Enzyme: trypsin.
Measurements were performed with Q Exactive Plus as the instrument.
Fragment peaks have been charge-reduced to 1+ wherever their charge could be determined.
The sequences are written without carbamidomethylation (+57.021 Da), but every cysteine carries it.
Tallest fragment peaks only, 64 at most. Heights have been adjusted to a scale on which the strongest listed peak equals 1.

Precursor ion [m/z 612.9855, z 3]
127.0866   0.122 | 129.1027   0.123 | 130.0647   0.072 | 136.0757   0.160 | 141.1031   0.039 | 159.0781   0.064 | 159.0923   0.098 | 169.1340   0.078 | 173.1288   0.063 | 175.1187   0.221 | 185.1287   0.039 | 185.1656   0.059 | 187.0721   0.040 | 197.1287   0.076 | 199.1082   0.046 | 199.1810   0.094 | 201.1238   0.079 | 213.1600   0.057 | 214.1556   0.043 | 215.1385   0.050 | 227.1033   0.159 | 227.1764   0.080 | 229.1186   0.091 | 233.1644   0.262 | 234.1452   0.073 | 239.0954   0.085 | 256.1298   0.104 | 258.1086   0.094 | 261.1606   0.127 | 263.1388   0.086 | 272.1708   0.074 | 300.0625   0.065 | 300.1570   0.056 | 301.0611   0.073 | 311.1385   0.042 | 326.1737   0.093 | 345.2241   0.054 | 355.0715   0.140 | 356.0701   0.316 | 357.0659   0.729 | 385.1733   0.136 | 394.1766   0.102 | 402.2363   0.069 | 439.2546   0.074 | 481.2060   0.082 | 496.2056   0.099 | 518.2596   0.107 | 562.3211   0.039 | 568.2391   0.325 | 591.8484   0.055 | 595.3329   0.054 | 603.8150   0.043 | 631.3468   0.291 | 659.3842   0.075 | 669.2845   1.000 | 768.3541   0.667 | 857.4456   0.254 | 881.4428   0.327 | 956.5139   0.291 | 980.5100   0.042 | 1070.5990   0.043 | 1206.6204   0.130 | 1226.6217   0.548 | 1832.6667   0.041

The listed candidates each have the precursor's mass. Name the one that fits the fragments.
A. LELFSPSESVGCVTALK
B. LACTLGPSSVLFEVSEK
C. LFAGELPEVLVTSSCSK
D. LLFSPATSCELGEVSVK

Pick C, LFAGELPEVLVTSSCSK. b and y ion matches: 0 for A, 1 for B, 15 for C and 1 for D.

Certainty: 0.99
Ions assigned: 129.10 -> y1-H2O+ | 159.08 -> internal GE-CO | 173.13 -> internal VT-CO | 185.17 -> internal VL-CO | 187.07 -> internal GE | 199.11 -> internal PE-CO | 201.12 -> internal VT | 213.16 -> internal VL | 227.10 -> internal PE | 229.12 -> internal EV | 233.16 -> a2+ | 234.15 -> y2+ | 258.11 -> internal AGE | 261.16 -> b2+ | 300.16 -> internal GEL | 326.17 -> internal PEV | 394.18 -> y3+ | 439.25 -> internal LPEV | 481.21 -> y4+ | 518.26 -> b5+ | 568.24 -> y5+ | 603.82 -> y11++ | 631.35 -> b6+ | 669.28 -> y6+ | 768.35 -> y7+ | 857.45 -> b8+ | 881.44 -> y8+ | 956.51 -> b9+ | 980.51 -> y9+ | 1206.62 -> y11+